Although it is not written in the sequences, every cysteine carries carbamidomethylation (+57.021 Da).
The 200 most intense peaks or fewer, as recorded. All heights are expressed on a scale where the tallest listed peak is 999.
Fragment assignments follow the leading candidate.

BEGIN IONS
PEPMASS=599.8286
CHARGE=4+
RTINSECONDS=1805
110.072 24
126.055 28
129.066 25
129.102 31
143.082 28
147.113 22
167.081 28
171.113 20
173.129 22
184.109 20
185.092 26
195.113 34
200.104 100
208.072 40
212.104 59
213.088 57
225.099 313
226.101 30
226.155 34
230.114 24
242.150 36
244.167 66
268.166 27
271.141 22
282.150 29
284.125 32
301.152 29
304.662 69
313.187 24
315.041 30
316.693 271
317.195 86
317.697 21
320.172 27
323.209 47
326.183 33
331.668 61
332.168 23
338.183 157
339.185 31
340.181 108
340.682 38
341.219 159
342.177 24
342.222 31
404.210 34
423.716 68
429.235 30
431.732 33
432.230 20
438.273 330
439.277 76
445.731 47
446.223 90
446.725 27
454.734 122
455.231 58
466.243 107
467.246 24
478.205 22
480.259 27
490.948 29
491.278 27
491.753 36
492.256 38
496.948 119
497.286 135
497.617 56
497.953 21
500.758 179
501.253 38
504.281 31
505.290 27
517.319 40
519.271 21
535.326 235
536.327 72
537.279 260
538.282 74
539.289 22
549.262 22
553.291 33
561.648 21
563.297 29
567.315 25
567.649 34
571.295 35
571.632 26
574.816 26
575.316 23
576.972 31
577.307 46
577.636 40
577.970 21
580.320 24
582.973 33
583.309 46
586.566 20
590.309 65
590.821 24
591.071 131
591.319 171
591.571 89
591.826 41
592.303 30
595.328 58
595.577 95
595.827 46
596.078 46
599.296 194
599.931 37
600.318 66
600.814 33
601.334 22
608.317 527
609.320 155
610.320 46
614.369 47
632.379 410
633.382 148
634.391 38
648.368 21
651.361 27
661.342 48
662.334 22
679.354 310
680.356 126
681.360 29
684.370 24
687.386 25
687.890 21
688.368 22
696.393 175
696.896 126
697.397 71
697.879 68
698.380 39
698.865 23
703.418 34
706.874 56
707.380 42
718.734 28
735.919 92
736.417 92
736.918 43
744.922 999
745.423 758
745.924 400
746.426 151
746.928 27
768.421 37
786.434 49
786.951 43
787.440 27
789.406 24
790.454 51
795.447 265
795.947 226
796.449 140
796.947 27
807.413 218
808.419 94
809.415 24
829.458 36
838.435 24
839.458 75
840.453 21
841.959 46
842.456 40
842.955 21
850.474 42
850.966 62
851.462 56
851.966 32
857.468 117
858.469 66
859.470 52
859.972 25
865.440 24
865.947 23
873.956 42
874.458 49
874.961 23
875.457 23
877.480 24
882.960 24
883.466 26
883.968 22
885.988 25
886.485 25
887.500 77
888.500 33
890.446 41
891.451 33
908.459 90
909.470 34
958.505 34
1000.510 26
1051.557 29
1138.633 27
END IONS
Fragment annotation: 147.113 y1, 244.167 y2, 341.219 y3, 171.113 y3^2, 438.273 y4, 535.326 y5, 268.166 y5^2, 632.379 y6, 316.693 y6^2, 703.418 y7, 790.454 y8, 887.500 y9, 1138.633 y12, 696.393 y14^2, 744.922 y15^2, 496.948 y15^3, 795.447 y16^2, 225.099 b2, 338.183 b3, 466.243 b4, 537.279 b5, 608.317 b6, 304.662 b6^2, 679.354 b7, 340.181 b7^2, 807.413 b8, 404.210 b8^2, 908.459 b9, 454.734 b9^2, 706.874 b14^2, 882.960 b18^2, 129.102 y1-H2O, 226.155 y2-H2O, 323.209 y3-H2O, 687.386 y14-H2O^2, 735.919 y15-H2O^2, 786.434 y16-H2O^2, 850.474 y17-H2O^2, 850.966 y17-NH3^2, 885.988 y18-H2O^2, 320.172 b3-H2O, 519.271 b5-H2O, 590.309 b6-H2O, 661.342 b7-H2O, 662.334 b7-NH3, 331.668 b7-NH3^2, 789.406 b8-H2O, 890.446 b9-H2O, 445.731 b9-H2O^2, 446.223 b9-NH3^2, 838.435 b17-H2O^2, 873.956 b18-H2O^2, 580.320 a6, 651.361 a7, 595.328 precursor-H2O^4, 595.577 precursor-NH3^4, 143.082 int AA, 167.081 int PS-H2O, 185.092 int PS, 195.113 int PP, 200.104 int QA, 212.104 int QT-H2O, 230.114 int QT, 242.150 int LQ, 271.141 int QAA, 301.152 int AQT, 313.187 int LQA, 342.177 int QAAA, 505.290 int PPRPG, 110.072 Imm-H, 226.101 b2 13C, 317.195 y6^2 13C, 317.697 y6^2 13C2, 332.168 b7-NH3^2 13C, 339.185 b3 13C, 340.682 b7^2 13C, 342.222 y3 13C, 439.277 y4 13C, 446.725 b9-NH3^2 13C, 455.231 b9^2 13C, 467.246 b4 13C, 497.286 y15^3 13C, 497.617 y15^3 13C2, 497.953 y15^3 13C3, 536.327 y5 13C, 538.282 b5 13C, 539.289 b5 13C2, 595.827 precursor-NH3^4 13C, 596.078 precursor-NH3^4 13C2, 609.320 b6 13C, 610.320 b6 13C2, 633.382 y6 13C, 634.391 y6 13C2, 680.356 b7 13C, 681.360 b7 13C2, 687.890 y14-H2O^2 13C, 696.896 y14^2 13C, 697.397 y14^2 13C2, 707.380 b14^2 13C, 736.417 y15-H2O^2 13C, 736.918 y15-H2O^2 13C2, 745.423 y15^2 13C, 745.924 y15^2 13C2, 746.426 y15^2 13C3, 795.947 y16^2 13C, 796.449 y16^2 13C2, 796.947 y16^2 13C3, 808.419 b8 13C, 851.462 y17-NH3^2 13C, 851.966 y17-NH3^2 13C2, 874.458 b18-H2O^2 13C, 874.961 b18-H2O^2 13C2, 875.457 b18-H2O^2 13C3, 883.466 b18^2 13C, 883.968 b18^2 13C2, 886.485 y18-H2O^2 13C, 888.500 y9 13C, 891.451 b9-H2O 13C, 909.470 b9 13C
Candidate peptides:
* SHLQAAAQTPPRPGPPSAPPPPPK, 0.99
Modified residues: none; Precursor mass error: +3.8 ppm; Matched intensity: 77%; Residues whose order the peaks leave open: S1-H2, P11-R12, P13-G14

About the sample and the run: The material is from Homo sapiens. The method of fragmentation was HCD.